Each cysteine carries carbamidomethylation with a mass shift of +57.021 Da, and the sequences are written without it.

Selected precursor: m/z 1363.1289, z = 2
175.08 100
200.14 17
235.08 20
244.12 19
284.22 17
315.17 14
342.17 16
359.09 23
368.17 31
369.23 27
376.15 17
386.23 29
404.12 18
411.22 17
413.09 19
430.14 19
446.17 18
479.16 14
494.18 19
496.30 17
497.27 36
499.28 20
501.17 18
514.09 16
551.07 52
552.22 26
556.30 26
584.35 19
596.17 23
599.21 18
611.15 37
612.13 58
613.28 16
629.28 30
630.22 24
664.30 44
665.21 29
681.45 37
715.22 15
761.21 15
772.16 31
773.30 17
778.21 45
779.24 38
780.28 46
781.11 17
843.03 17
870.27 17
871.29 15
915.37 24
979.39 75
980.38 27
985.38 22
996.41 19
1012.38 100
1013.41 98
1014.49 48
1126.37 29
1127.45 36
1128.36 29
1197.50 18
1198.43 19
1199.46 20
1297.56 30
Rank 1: QAADQDCVLALEDVANPHNLGGMMR (almost certain)
Modified residues: only the fixed ones
Precursor error: +0.5 ppm
Explained intensity: 44%
Cleavages seen: 13 of 24
Peak annotations: 175.08 (y1), 200.14 (b2), 368.17 (b4-H2O), 386.23 (b4), 494.18 (y4), 496.30 (b5-H2O), 497.27 (b5-NH3), 514.09 (b5), 551.07 (y5), 611.15 (b6-H2O), 612.13 (b6-NH3), 613.28 (b6-NH3 M+1), 629.28 (b6), 664.30 (y6), 761.21 (a7 or y7-NH3), 772.16 (b7-NH3), 773.30 (b7-NH3 M+1), 778.21 (y7), 870.27 (b8-H2O), 915.37 (y8), 1012.38 (y9), 1126.37 (y10), 1197.50 (y11), 1297.56 (b12-NH3)

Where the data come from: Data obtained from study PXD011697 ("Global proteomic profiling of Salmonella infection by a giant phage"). Taxonomy: Salmonella phage SPN3US. Experimental condition: material: cells; medium: M9CA medium with glucose. The sample was digested using trypsin. The mass spectrometer was Orbitrap Fusion Lumos. Fragments were measured at unit resolution, so match them within 0.5 m/z.